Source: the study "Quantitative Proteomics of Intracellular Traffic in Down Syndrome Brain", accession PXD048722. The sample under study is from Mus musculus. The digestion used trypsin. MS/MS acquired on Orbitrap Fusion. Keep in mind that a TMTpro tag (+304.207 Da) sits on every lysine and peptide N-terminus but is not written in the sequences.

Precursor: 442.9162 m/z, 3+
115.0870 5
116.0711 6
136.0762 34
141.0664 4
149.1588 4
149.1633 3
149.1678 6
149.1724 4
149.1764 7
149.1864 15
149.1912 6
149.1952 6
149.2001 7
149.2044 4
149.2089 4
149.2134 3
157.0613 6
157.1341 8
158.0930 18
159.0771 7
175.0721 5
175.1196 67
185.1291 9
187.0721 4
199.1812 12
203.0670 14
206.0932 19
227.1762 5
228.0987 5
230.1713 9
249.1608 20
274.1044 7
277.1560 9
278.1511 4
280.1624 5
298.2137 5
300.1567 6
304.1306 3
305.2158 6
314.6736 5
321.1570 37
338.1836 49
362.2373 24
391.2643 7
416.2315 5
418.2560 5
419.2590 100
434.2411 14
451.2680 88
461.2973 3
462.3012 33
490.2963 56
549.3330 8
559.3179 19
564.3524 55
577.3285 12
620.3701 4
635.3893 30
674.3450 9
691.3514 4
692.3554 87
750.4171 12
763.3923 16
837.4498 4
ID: GGASDALLYR
Estimated confidence: almost certain
Modifications: only the fixed ones | Molecular formula: C52[13C]7H96N14[15N]2O18 | Calculated monoisotopic mass: 1325.7264 Da | Intensity explained: 85% | Bonds covered: 9 of 9 | Observed mass: 1325.727 Da
Fragment matches: 136.0762 imm. Y | 141.0664 internal AS-H2O | 157.1341 internal AL-CO | 158.0930 y1-NH3 | 159.0771 internal AS | 175.0721 internal SD-CO | 175.1196 y1 | 185.1291 internal AL | 187.0721 internal DA | 199.1812 internal LL-CO | 203.0670 internal SD | 227.1762 internal LL | 249.1608 internal LY-CO | 274.1044 internal ASD | 277.1560 internal LY | 298.2137 internal ALL | 300.1567 internal DAL | 305.2158 whole tag | 321.1570 y2-NH3 | 338.1836 y2 | 362.2373 b1 | 391.2643 a2 | 419.2590 b2 | 434.2411 y3-NH3 | 451.2680 y3 | 462.3012 a3 | 490.2963 b3 | 549.3330 a4 | 559.3179 b4-H2O | 564.3524 y4 | 577.3285 b4 | 635.3893 y5 | 674.3450 b5-H2O | 692.3554 b5 | 750.4171 y6 | 763.3923 b6 | 837.4498 y7